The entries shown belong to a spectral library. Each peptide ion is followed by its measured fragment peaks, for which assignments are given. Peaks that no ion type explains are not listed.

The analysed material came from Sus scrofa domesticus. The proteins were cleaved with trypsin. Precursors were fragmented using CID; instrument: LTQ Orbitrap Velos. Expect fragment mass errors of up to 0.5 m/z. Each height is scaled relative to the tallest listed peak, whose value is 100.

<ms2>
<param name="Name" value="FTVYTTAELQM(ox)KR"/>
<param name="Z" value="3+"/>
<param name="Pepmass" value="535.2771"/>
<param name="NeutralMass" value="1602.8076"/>
<MZ>221.17 231.19 249.12 330.25 446.23 450.21 497.00 547.49 629.03 678.56 729.12</MZ>
<abundance>10 8 14 9 4 2 4 11 54 100 26</abundance>
<ann>"a2+" "b2-H2O+" "b2+" "b3-H2O+" "y7++" "y3+" "y8++" "y9++" "y10++" "y11++" "y12++"</ann>
</ms2>
Estimated confidence: high

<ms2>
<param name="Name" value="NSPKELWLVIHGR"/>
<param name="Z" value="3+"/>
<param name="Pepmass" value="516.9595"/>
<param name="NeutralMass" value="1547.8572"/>
<MZ>159.10 185.19 232.15 241.90 291.37 347.77 369.33 370.33 419.53 450.15 475.77 482.33 483.30 484.80 581.42 582.47 659.56 669.51 674.42 694.49 837.50 855.54 968.63 1067.70</MZ>
<abundance>9 17 19 6 11 9 69 6 9 9 8 100 22 9 66 12 8 6 26 10 6 22 11 12</abundance>
<ann>"imm(W)" "y3++ or b2-NH3+" "y2+" "y4++" "y5++" "y6++" "y3+" "y3+ iso1" "b7-H2O++" "y11+++" "b8-H2O++" "y4+" "y4+ iso1" "b8++" "y5+" "y5+ iso1" "b11++" "b6+" "y11++" "y6+" "b7-H2O+" "b7+" "b8+" "b9+"</ann>
</ms2>
Estimated confidence: high